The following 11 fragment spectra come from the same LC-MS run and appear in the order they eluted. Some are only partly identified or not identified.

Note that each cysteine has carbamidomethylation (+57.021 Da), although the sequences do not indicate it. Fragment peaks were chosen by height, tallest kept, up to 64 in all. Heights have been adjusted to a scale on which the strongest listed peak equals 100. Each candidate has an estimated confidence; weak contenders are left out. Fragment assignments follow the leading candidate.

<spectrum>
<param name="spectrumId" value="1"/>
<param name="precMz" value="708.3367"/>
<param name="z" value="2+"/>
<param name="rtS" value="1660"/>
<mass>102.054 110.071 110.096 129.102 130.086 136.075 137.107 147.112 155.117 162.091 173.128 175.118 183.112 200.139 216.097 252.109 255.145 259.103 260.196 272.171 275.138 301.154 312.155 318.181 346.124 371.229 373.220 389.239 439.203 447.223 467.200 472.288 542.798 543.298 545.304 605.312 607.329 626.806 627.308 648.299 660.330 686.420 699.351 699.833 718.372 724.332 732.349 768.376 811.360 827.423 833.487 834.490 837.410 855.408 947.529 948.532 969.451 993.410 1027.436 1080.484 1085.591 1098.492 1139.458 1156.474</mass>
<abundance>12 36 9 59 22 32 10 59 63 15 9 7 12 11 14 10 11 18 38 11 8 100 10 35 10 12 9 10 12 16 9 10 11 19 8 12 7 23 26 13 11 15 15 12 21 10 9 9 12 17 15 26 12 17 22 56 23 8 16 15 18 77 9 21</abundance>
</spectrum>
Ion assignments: 147.112 y1, 260.196 y2, 389.239 y3, 605.312 y5, 768.376 y6, 855.408 y7, 969.451 y8, 1098.492 y9, 318.181 b2, 447.223 b3, 648.299 b5, 811.360 b6, 1027.436 b8, 1156.474 b9, 129.102 y1-H2O, 130.086 y1-NH3, 371.229 y3-H2O, 1080.484 y9-H2O, 301.154 b2-NH3, 1139.458 b9-NH3, 162.091 a1, 346.124 internal SEE, 102.054 immonium E, 136.075 immonium Y
Proposed peptides:
  (+26.02)-YKENSYSEEIK - good, 85%
Monoisotopic mass: 1414.6616 Da | Share of listed intensity explained: 50% | Order not shown by the fragments: Y1-K2, S7-E8

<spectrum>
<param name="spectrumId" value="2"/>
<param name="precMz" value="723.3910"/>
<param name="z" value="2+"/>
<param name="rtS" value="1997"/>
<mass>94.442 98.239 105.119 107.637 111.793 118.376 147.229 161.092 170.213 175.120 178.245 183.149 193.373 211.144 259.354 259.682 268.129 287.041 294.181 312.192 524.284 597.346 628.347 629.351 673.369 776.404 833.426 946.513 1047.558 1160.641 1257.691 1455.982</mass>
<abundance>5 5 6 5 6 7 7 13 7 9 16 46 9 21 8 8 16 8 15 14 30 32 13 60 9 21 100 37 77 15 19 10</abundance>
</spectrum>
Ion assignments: 175.120 y1, 776.404 y6, 946.513 y8, 1047.558 y9, 524.284 y9^2, 1160.641 y10, 1257.691 y11, 629.351 y11^2, 268.129 b3-H2O, 161.092 a2, 183.149 internal PI-CO, 211.144 internal PI, 294.181 internal PIT-H2O, 312.192 internal PIT
Proposed peptides:
  TSPITLGYH(+15.99)ALTR - speculative, 25%

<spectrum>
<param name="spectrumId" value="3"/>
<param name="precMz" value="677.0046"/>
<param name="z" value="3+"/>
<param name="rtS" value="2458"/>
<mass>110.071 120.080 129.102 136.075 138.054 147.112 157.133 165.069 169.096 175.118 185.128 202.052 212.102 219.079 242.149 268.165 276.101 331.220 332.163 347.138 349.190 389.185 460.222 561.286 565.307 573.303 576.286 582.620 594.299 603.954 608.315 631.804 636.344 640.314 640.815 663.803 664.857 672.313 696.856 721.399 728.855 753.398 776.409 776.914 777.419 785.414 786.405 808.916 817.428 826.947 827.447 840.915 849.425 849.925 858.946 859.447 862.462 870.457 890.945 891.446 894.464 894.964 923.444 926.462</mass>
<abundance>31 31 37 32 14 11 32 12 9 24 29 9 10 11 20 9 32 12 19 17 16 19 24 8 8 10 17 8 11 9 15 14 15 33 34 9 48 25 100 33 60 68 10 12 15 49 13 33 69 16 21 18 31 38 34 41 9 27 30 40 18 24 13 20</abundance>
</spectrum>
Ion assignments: 175.118 y1, 331.220 y2, 672.313 y11^2, 728.855 y12^2, 849.425 y14^2, 185.128 b2, 332.163 b3, 460.222 b4, 573.303 b5, 776.409 y6-NH3, 663.803 y11-NH3^2, 840.915 y14-NH3^2, 268.165 b3-CH4SO, 157.133 a2, 347.138 internal AM(+15.99)Q, 389.185 internal M(+15.99)QI, 136.075 immonium Y, 849.925 y14^2 13C
Proposed peptides:
  LAM(+15.99)QIIQM(+31.99)AGMYLGERR - speculative, 30%
  LAM(+15.99)QIIQMAGM(+31.99)YLGERR - speculative, 5%

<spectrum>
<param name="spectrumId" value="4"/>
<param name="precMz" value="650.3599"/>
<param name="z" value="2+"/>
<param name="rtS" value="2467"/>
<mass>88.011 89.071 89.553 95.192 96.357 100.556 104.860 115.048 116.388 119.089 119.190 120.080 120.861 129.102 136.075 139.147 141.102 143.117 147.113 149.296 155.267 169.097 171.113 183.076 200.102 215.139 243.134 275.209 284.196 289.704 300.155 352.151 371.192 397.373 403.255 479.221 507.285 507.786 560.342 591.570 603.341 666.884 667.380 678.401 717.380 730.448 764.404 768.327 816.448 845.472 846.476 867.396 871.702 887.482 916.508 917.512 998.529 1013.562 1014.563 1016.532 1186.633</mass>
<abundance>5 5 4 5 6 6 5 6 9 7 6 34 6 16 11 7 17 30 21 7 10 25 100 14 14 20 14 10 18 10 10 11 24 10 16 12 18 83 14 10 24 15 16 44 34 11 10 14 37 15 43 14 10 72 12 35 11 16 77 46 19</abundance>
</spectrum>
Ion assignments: 147.113 y1, 403.255 y3, 603.341 y5, 717.380 y6, 816.448 y7, 887.482 y8, 1016.532 y9, 1186.633 y11, 171.113 b2, 284.196 b3, 129.102 y1-H2O, 998.529 y9-H2O, 143.117 a2, 300.155 internal GLE, 371.192 internal GLEA
Proposed peptides:
  IGLEAVNAELE(+14.02)K - good, 85%
Monoisotopic mass: 1298.7082 Da | Share of listed intensity explained: 39% | Organism: Prevotella intermedia | Order not shown by the fragments: A8-E9, L10-E11

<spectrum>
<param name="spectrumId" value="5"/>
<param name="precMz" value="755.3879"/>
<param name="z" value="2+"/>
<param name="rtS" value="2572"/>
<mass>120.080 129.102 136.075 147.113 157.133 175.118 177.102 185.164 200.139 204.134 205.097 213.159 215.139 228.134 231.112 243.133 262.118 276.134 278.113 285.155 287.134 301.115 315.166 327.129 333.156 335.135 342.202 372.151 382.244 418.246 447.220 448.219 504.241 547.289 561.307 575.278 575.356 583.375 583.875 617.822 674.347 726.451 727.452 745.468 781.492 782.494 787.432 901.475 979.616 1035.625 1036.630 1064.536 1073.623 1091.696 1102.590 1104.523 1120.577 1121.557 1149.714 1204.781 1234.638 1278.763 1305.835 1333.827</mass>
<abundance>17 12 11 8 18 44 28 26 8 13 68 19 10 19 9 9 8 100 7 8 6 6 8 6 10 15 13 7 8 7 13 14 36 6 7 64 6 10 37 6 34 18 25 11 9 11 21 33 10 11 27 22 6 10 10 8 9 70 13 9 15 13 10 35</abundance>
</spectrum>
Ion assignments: 147.113 y1, 204.134 y2, 447.220 y4, 504.241 y5, 575.278 y6, 674.347 y7, 787.432 y8, 901.475 y9, 1064.536 y10, 1121.557 y11, 1234.638 y12, 617.822 y12^2, 205.097 b2, 276.134 b3, 129.102 y1-H2O, 315.166 y3-H2O, 1104.523 y11-NH3, 177.102 a2, 185.164 internal LV-CO, 200.139 internal NL-CO, 213.159 internal LV, 228.134 internal NL, 278.113 internal YN, 301.115 internal GNQ(+0.98), 335.135 internal GYN, 372.151 internal AGNQ(+0.98), 448.219 internal IGYN, 120.080 immonium F, 136.075 immonium Y
Proposed peptides:
  GFAIGYNLVAGNQ(+0.98)GK - tentative, 50%
  GFAIGYNLVAGN(+0.98)QGK - tentative, 50%

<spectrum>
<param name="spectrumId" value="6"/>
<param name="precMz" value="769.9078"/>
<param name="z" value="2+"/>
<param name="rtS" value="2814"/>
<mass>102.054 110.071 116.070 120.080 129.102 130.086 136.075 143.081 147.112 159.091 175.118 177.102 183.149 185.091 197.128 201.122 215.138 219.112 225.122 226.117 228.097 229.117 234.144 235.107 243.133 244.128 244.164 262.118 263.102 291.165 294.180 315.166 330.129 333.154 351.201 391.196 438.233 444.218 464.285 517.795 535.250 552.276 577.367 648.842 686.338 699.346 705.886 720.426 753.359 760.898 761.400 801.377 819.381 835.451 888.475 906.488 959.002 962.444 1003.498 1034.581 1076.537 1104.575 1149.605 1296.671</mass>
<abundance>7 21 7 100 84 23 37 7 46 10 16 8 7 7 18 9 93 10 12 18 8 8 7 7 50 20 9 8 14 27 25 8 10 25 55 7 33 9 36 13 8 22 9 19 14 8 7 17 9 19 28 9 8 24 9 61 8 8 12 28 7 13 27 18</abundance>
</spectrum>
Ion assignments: 147.112 y1, 294.180 y2, 351.201 y3, 464.285 y4, 577.367 y5, 720.426 y6, 835.451 y7, 906.488 y8, 1034.581 y9, 517.795 y9^2, 1149.605 y10, 1296.671 y11, 648.842 y11^2, 243.133 b2, 819.381 b7, 962.444 b8, 129.102 y1-H2O, 130.086 y1-NH3, 888.475 y8-H2O, 225.122 b2-H2O, 801.377 b7-H2O, 102.054 a1, 215.138 a2, 760.898 p-H2O^2, 235.107 internal FD-CO, 244.128 internal DK, 263.102 internal FD, 315.166 internal DKA, 330.129 internal ADE(+14.02), 391.196 internal FDK, 120.080 immonium F, 761.400 p-H2O^2 13C
Proposed peptides:
  ELFDKADE(+14.02)ILGFK - good, 90%
Monoisotopic mass: 1537.8028 Da | Share of listed intensity explained: 68% | Organism: Prevotella intermedia | Order not shown by the fragments: E1-L2

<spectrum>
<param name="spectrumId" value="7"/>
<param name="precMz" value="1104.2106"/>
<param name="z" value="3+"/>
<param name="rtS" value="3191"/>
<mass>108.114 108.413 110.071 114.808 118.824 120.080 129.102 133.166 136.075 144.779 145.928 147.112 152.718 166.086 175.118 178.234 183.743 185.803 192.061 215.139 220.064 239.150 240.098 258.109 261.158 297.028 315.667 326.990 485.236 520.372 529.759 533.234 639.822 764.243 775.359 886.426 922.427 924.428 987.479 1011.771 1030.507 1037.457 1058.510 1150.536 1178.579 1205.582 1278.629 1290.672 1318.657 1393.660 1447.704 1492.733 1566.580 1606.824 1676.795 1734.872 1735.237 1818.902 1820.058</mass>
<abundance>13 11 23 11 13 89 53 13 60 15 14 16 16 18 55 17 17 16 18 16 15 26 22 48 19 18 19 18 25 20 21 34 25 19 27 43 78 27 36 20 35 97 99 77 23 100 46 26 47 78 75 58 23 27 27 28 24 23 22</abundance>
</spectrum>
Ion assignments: 175.118 y1, 533.234 y4, 775.359 y6, 922.427 y7, 1037.457 y8, 1150.536 y9, 1278.629 y10, 639.822 y10^2, 1393.660 y11, 1492.733 y12, 1734.872 y14, 886.426 b8, 987.479 b9, 1058.510 b10, 529.759 b10^2, 1205.582 b11, 1318.657 b12, 1447.704 b13, 239.150 b2-NH3, 120.080 b2-NH3^2, 485.236 b9-H2O^2, 1290.672 a12, 240.098 internal EQ-H2O, 258.109 internal EQ, 261.158 internal FL
Proposed peptides:
  VRIEESGDTAFLEQELVDKLDFLEENDR with an M+1 precursor - firm, 99%
Monoisotopic mass: 3308.6048 Da | Share of listed intensity explained: 64% | Organism: Prevotella intermedia | Order not shown by the fragments: V1-D8, E15-L16, L23-E24, E25-D27

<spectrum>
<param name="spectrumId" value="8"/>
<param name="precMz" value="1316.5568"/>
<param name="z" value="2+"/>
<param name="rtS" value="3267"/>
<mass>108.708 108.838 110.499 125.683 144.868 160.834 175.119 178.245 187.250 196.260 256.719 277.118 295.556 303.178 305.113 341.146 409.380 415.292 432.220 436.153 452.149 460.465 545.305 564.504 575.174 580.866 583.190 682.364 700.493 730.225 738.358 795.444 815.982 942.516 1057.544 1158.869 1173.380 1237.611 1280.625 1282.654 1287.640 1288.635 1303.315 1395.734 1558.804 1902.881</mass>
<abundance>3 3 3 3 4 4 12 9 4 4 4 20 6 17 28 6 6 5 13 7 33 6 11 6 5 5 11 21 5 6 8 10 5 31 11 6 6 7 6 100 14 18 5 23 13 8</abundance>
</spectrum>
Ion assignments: 175.119 y1, 303.178 y2, 432.220 y3, 545.305 y4, 682.364 y5, 795.444 y6, 942.516 y7, 1057.544 y8, 1282.654 y10, 1395.734 y11, 1558.804 y12, 452.149 b3, 583.190 b4, 730.225 b5, 1173.380 b9-CH4SO, 341.146 internal PQD, 738.358 internal PQDFLH
Proposed peptides:
  (+42.01)-DYMMM(+15.99)DNDYLPQDFLHLEQR - good, 85%
Monoisotopic mass: 2631.1080 Da | Share of listed intensity explained: 62% | Order not shown by the fragments: D1-M3, D6-D8, P11-Q12

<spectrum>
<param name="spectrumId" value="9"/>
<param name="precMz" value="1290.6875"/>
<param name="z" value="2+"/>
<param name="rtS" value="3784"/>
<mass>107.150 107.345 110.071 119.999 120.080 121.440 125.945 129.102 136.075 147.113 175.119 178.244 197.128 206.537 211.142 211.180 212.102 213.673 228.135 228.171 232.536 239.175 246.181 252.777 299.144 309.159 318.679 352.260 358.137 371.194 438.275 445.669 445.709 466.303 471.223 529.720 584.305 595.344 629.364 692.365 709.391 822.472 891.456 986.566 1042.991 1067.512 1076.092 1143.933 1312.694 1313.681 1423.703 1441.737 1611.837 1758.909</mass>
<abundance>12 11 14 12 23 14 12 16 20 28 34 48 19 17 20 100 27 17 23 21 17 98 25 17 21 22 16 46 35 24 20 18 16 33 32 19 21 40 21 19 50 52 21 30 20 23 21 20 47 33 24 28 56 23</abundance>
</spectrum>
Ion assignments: 147.113 y1, 246.181 y2, 986.566 y8, 1312.694 y11, 1441.737 y12, 1611.837 y14, 1758.909 y15, 239.175 b2, 352.260 b3, 466.303 b4, 595.344 b5, 709.391 b6, 822.472 b7, 129.102 y1-H2O, 228.171 y2-H2O, 692.365 b6-NH3, 211.180 a2, 212.102 internal PN, 228.135 internal LN, 358.137 internal NEN, 471.223 internal LNEN, 110.071 immonium H, 120.080 immonium F, 136.075 immonium Y
Proposed peptides:
  (+26.02)-VILNENIFGIEPNDHVLYLDVK - good, 90%
Monoisotopic mass: 2579.3635 Da | Share of listed intensity explained: 59% | Organism: Prevotella intermedia | Order not shown by the fragments: V1-I2, G9-I10, P12-D14, H15-D20

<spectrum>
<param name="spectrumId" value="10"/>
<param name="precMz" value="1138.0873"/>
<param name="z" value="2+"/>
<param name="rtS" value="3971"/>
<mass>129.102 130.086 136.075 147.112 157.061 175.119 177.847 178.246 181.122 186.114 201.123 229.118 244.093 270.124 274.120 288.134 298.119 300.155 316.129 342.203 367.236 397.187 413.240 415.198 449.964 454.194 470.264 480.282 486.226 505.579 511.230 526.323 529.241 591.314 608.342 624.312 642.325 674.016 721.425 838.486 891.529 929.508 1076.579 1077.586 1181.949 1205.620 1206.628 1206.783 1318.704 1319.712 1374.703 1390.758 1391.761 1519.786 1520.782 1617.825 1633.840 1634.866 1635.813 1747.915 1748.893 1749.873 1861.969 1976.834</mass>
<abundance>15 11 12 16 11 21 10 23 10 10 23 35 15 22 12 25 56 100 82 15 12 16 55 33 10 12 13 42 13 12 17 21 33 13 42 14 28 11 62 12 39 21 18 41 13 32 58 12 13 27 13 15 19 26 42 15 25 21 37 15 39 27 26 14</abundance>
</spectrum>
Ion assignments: 147.112 y1, 480.282 y4, 608.342 y5, 721.425 y6, 891.529 y8, 1077.586 y10, 1206.628 y11, 1319.712 y12, 1390.758 y13, 1519.786 y14, 1633.840 y15, 316.129 b2, 415.198 b3, 529.241 b4, 642.325 b5, 129.102 y1-H2O, 130.086 y1-NH3, 591.314 y5-NH3, 298.119 b2-H2O, 397.187 b3-H2O, 511.230 b4-H2O, 624.312 b5-H2O, 288.134 a2, 244.093 internal NE, 136.075 immonium Y, 1391.761 y13 13C, 1520.782 y14 13C
Proposed peptides:
  (+42.01)-SWVNINEALEADAVIQGYIK - fair, 75%

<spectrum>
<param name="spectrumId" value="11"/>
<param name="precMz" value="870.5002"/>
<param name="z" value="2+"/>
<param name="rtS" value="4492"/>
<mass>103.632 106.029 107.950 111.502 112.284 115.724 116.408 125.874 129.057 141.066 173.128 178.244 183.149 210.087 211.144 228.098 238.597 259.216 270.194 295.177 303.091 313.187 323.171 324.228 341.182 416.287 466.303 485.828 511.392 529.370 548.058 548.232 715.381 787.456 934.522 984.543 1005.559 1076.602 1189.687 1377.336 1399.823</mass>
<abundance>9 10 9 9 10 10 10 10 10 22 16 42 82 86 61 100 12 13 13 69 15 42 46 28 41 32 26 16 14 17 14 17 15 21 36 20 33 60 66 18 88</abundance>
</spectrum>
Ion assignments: 416.287 y4, 529.370 y5, 787.456 y7, 934.522 y8, 1005.559 y9, 1076.602 y10, 1189.687 y11, 1399.823 y13, 141.066 b2, 228.098 b3, 341.182 b4, 210.087 b3-H2O, 323.171 b4-H2O, 313.187 a4, 183.149 internal IP-CO, 211.144 internal IP, 324.228 internal IPI, 466.303 internal PIIAA
Proposed peptides:
  (+26.02)-GGSIPIIAAFEEILGVK - good, 90%
Monoisotopic mass: 1738.9869 Da | Share of listed intensity explained: 70% | Order not shown by the fragments: G1-G2, P5-I6, L14-K17

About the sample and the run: Species: Prevotella intermedia ATCC 25611 = DSM 20706. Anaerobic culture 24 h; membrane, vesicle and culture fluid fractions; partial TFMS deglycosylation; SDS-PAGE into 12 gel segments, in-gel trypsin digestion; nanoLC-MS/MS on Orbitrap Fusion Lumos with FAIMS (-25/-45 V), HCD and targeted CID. The sample: strain: ATCC 25611; medium: brain-heart infusion and tryptic soy broth with hemin, vitamin K and cysteine; time: 24 h growth. The sample was digested using trypsin. The peptides were measured on Orbitrap Fusion Lumos.